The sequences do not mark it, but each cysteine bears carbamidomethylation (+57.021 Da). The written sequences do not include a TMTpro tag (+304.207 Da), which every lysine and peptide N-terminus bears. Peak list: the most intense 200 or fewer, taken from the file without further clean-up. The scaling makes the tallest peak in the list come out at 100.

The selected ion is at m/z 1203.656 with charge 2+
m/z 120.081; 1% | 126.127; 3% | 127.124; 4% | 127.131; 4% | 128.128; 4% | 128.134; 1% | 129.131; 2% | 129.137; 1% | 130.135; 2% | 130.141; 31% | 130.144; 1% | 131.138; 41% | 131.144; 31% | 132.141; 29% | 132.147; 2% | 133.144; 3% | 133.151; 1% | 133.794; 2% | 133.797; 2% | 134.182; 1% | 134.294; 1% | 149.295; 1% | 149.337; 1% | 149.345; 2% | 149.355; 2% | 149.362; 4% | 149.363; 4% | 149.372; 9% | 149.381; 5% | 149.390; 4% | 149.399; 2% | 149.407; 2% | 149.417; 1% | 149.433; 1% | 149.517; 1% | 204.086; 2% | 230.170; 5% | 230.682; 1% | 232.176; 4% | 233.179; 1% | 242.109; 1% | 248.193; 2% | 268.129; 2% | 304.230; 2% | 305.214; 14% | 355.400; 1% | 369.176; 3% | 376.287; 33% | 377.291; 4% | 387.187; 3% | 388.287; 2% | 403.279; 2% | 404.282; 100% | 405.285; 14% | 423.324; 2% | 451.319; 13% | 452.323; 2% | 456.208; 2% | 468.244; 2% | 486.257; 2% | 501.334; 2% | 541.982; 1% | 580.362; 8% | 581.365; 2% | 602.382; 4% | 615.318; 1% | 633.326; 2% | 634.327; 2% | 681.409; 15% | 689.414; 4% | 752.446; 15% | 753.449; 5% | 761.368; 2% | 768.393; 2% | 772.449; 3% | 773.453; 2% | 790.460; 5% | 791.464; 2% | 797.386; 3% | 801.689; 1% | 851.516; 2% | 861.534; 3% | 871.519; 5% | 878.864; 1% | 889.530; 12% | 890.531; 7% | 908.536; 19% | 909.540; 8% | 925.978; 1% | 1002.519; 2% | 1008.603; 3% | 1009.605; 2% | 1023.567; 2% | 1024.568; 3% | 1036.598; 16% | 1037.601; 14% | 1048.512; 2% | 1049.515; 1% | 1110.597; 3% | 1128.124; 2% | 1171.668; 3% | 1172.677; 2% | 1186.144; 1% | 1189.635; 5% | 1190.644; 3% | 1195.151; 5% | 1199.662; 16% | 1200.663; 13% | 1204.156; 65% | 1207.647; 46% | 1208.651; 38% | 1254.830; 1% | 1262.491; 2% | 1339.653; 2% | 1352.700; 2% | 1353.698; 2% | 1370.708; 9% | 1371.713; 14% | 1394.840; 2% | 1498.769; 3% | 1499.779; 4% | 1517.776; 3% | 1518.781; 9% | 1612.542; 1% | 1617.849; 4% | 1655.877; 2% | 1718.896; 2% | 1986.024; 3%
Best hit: VPTSTVFYPSDGVATEK [99%]
Modifications: only the fixed ones
Molecular formula: C97[13C]14H174N20[15N]4O34
Calculated monoisotopic mass: 2405.2975 Da
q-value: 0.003
Source protein: Transketolase (TKT, P29401)
Location: 440-456
Protein's organism: Homo sapiens
Measured neutral mass: 2405.297 Da
Peak labels: Imm-F 120.081 | reporter 126.127 | reporter 127.124 | reporter 127.131 | reporter 128.128 | reporter 128.134 | reporter 129.131 | reporter 129.137 | reporter 130.135 | reporter 130.141 | reporter 130.144 | reporter 131.138 | reporter 131.144 | reporter 132.141 | reporter 132.147 | reporter 133.144 | reporter 133.151 | whole tag 305.214 | a1 376.287 | a1 iso1 377.291 | int. PTST 387.187 | b1 404.282 | b1 iso1 405.285 | y1 451.319 | y1 iso1 452.323 | int. PSDGV 456.208 | int. PTSTV 486.257 | b2 501.334 | y2 580.362 | y2 iso1 581.365 | b3 602.382 | int. PTSTVF 633.326 | y3 681.409 | b4 689.414 | y4 752.446 | y4 iso1 753.449 | b5-18 772.449 | b5-18 iso1 773.453 | b5 790.460 | b5 iso1 791.464 | y5 851.516 | a6 861.534 | b6-18 871.519 | b6 889.530 | b6 iso1 890.531 | y6 908.536 | y6 iso1 909.540 | a7 1008.603 | a7 iso1 1009.605 | y7 1023.567 | y7 iso1 1024.568 | b7 1036.598 | b7 iso1 1037.601 | y8 1110.597 | a8 1171.668 | a8 iso1 1172.677 | y9-18 1189.635 | y9-18 iso1 1190.644 | precursor-17^2 1195.151 | b8 1199.662 | b8 iso1 1200.663 | y9 1207.647 | y9 iso1 1208.651 | y10-18 1352.700 | y10-18 iso1 1353.698 | y10 1370.708 | y10 iso1 1371.713 | b11 1498.769 | y11-18 1499.779 | y11 1517.776

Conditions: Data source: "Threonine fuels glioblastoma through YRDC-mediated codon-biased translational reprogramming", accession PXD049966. The sample derives from Homo sapiens. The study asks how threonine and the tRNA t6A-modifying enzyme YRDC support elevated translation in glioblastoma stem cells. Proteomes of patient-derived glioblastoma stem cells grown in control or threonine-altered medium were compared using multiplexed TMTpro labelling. Conditions of this sample: strain: GSC456; material: glioblastoma stem cells; health: glioblastoma; fraction: 04. Digestion of the proteins employed trypsin. Recorded with HCD fragmentation (instrument: Orbitrap Fusion Lumos).